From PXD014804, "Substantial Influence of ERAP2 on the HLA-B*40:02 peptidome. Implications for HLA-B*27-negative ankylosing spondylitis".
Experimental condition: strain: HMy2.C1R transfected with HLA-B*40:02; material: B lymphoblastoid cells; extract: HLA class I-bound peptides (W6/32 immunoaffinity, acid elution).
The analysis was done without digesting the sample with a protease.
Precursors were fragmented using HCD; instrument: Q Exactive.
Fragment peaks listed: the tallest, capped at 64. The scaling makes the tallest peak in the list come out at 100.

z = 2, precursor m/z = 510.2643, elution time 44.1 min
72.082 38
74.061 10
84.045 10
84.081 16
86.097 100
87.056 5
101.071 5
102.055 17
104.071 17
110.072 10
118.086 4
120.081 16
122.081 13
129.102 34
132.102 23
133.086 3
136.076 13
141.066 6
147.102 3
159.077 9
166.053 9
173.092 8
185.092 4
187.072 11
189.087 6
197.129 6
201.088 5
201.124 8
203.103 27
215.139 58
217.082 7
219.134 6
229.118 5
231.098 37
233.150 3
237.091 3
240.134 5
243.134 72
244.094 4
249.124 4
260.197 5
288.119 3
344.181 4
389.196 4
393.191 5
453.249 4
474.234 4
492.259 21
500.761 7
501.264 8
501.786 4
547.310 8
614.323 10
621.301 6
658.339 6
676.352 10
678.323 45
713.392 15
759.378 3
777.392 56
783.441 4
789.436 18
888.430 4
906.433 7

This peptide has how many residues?
Length: 9 residues.

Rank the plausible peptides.
LEVGEVRAM(+15.99)
How sure: 0.99
Close rivals: none in contention

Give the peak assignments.
y1 = 166.053, y2 = 237.091, y3 = 393.191, y4 = 492.259, y5 = 621.301, y6 = 678.323, y7 = 777.392, y7++ = 389.196, y8 = 906.433, b2 = 243.134, b7 = 783.441, y2-CH4SO = 173.092, y6-CH4SO = 614.323, y7-CH4SO = 713.392, y7-H2O = 759.378, y8-H2O = 888.430, a2 = 215.139, int(GE-CO) = 159.077, int(GE) = 187.072, int(EV-CO) = 201.124, int(EV) = 229.118, imm V = 72.082, imm E-H2O = 84.045, imm L/I = 86.097, imm E = 102.055

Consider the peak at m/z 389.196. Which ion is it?
m/z 389.196 is identified as y7++, representing the last 7 residues (VGEVRAM), charge 2+.

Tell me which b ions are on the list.
b2 and b7.

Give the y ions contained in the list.
y1, y2, y3, y4, y5, y6, y7 and y8.

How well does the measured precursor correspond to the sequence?
Error in ppm: +2.3 (calculated m/z 510.2631).